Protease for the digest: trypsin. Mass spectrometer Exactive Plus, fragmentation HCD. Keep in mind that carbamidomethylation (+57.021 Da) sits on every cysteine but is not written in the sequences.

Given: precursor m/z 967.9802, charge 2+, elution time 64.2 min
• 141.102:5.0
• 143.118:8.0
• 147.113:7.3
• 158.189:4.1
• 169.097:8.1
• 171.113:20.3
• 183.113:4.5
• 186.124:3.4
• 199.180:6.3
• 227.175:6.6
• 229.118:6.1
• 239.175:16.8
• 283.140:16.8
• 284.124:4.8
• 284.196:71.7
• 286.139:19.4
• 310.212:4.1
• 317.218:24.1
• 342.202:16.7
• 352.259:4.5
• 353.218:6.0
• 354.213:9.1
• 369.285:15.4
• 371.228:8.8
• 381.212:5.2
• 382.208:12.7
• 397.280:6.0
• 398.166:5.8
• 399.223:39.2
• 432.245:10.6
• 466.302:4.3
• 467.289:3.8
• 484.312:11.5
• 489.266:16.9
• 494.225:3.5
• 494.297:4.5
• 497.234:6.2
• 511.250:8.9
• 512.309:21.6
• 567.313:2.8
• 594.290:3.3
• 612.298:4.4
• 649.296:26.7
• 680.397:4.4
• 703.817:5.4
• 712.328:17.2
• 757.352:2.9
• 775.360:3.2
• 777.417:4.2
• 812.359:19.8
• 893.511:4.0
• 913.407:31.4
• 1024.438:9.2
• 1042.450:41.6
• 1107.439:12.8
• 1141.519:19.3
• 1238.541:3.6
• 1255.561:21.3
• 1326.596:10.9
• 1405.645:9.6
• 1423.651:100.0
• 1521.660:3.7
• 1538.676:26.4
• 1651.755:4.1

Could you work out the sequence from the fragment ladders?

Precursor: m/z 967.9802; charge: 2+; neutral mass: 1933.946 Da.

Here is the y series, read from the C-terminus and starting from water plus a proton (19.018):
y1 147.113: +128.095 = K
y3 317.218: +170.105 = a gap that fits A + V, or G + L/I (order open)
y4 432.245: +115.027 = D
y5 489.266: +57.021 = G
y6 649.296: +160.030 = C(+57.02)
y7 812.359: +163.063 = Y
y8 913.407: +101.048 = T
y9 1042.450: +129.043 = E
y10 1141.519: +99.069 = V
y11 1255.561: +114.042 = N
y12 1326.596: +71.035 = A
y13 1423.651: +97.055 = P
y14 1538.676: +115.025 = D
y15 1651.755: +113.079 = L/I
Subtracting the last y ion from MH+: 283.20 = a gap, not read here

The b series is read from the N-terminus and starts from a proton (1.007):
b2 171.113: +170.106 = a gap that fits A + V, or G + L/I (order open)
b3 284.196: +113.083 = L/I
b4 397.280: +113.084 = L/I
b5 512.309: +115.029 = D
b7 680.397: +168.088 = a gap that fits A + P (order open)
b9 893.511: +213.114 = a gap that fits G + R, or N + V (order open)

From these steps alone: <170.106>LLDPANVETYCGD<170.105>K. I and L are not distinguished.

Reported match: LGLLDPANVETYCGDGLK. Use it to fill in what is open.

170.106: LG, 170.106 by calculation
170.105: GL, 170.106 by calculation
The whole peptide comes to 1933.946 Da, against 1933.946 measured.

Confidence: 99%
Marked peaks: 141.102 int(PA-CO), 143.118 a2, 147.113 y1, 169.097 int(PA), 171.113 b2, 199.180 int(LL-CO), 227.175 int(LL), 229.118 int(LD), 283.140 int(PAN), 284.124 int(DPA), 284.196 b3, 286.139 int(DGL), 317.218 y3, 342.202 int(LLD), 369.285 a4, 382.208 int(PANV), 397.280 b4, 398.166 int(DPAN), 399.223 int(GLLD), 432.245 y4, 484.312 a5, 489.266 y5, 494.297 b5-H2O, 511.250 int(PANVE), 512.309 b5, 612.298 int(PANVET), 649.296 y6, 680.397 b7, 703.817 y13-NH3^2+, 712.328 y13^2+, 777.417 b8-NH3, 812.359 y7, 893.511 b9, 913.407 y8, 1024.438 y9-H2O, 1042.450 y9, 1141.519 y10, 1238.541 y11-NH3, 1255.561 y11, 1326.596 y12, 1405.645 y13-H2O, 1423.651 y13, 1521.660 y14-NH3, 1538.676 y14, 1651.755 y15